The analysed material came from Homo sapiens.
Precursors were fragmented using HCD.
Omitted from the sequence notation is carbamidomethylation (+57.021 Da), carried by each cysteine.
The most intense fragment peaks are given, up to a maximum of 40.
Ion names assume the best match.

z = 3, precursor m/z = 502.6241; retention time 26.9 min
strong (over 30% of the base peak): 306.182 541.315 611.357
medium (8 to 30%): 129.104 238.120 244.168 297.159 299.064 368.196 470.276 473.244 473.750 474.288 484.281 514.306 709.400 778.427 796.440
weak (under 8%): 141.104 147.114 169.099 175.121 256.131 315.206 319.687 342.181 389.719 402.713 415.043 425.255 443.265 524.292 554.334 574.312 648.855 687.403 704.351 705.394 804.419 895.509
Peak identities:
y1: 147.114
y2: 244.168
y3: 315.206
y4: 443.265
y5: 514.306
y6: 611.357
y6^2: 306.182
b5: 470.276
b6: 541.315
b7^2: 319.687
b8: 709.400
b9: 796.440
b10: 895.509
y1-H2O: 129.104
y4-H2O: 425.255
b6-NH3: 524.292
b9-H2O: 778.427
b9-H2O^2: 389.719
int. AP-CO: 141.104
int. AP: 169.099
int. PAS-H2O: 238.120
int. PAS: 256.131
int. PAQ: 297.159
int. AQAA: 342.181
int. PAQA: 368.196
Possible peptides:
#1 KAQAAAPASVPAQAPK (prob. 99%)
Calculated mass: 1504.8362 Da
Explained intensity: 78%
Precursor neutral mass: 1504.850 Da
Residues the ladder does not order: K1-A5